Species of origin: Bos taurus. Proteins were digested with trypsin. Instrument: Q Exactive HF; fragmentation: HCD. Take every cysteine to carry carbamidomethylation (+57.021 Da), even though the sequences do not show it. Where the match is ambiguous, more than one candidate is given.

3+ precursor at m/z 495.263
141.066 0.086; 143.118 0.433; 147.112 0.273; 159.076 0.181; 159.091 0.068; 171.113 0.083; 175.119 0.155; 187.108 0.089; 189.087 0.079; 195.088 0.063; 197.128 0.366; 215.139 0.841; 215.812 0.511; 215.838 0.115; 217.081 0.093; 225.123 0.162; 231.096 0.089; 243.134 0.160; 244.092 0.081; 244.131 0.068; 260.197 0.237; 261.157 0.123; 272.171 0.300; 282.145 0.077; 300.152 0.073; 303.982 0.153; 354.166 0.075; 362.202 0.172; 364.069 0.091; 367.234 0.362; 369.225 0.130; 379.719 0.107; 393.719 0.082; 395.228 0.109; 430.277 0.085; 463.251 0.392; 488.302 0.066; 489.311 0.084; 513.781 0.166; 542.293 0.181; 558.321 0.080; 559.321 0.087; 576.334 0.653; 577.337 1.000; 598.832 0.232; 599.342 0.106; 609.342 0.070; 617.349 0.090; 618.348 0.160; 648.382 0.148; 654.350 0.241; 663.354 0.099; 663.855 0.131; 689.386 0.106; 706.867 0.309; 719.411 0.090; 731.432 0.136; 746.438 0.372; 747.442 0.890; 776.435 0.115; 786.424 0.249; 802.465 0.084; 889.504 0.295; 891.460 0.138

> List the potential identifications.
ASELGHSLNESVLK
Estimated confidence: 0.99

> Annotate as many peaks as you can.
y1 (147.112), y2 (260.197), y6 (689.386), y7 (802.465), y8 (889.504), y9(2+) (513.781), y10(2+) (542.293), y11(2+) (598.832), y12(2+) (663.354), y13(2+) (706.867), b2 (159.076), y4-17(2+) (215.139), y12-18(2+) (654.350), b2-18 (141.066), y12(2+)+i (663.855)